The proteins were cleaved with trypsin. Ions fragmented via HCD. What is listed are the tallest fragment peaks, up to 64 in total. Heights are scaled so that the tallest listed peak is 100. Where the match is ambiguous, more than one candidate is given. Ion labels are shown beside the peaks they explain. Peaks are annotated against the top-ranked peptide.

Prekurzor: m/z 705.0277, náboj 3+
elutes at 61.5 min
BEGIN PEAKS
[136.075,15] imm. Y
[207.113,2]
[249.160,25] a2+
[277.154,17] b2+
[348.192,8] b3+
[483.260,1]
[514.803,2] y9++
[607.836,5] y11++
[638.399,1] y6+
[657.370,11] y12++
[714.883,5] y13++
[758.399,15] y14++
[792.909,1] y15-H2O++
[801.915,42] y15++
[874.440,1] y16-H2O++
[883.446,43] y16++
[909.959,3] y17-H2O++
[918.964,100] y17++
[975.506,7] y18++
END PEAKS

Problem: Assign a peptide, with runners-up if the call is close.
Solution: YLAYSSDVGESFRPVVAPR
Confidence: secure
Alternative assignments: none